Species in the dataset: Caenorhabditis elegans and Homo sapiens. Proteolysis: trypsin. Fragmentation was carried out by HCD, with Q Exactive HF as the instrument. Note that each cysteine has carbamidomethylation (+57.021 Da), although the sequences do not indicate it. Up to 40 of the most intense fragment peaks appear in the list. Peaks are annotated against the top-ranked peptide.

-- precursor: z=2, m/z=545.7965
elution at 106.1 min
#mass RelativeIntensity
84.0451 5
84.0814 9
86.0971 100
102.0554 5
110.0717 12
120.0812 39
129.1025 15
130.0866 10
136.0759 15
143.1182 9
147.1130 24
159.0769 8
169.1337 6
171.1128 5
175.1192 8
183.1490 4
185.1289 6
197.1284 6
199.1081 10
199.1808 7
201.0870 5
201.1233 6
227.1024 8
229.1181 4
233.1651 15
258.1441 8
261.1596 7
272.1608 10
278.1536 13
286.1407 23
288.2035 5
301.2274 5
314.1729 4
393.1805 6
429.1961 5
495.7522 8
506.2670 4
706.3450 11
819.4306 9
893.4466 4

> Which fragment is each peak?
y1 at 147.1130, y2 at 278.1536, y3 at 393.1805, y4 at 506.2670, y6 at 706.3450, y7 at 819.4306, b2 at 159.0769, b3 at 272.1608, y1-H2O at 129.1025, y1-NH3 at 130.0866, GI-CO internal at 143.1182, GI internal at 171.1128, IA internal at 185.1289, AE internal at 201.0870, ID-CO internal at 201.1233, ID internal at 229.1181, IAE internal at 314.1729, AEID internal at 429.1961, imm(E-H2O) at 84.0451, imm(K-NH3) at 84.0814, imm(L/I) at 86.0971, imm(E) at 102.0554

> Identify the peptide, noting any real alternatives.
TGIIAEIDMK 99%

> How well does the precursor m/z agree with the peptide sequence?
The m/z calculates to 545.7943, so the error is +4.1 ppm.

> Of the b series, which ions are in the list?
b2 and b3.

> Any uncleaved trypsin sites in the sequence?
Missed sites: 0.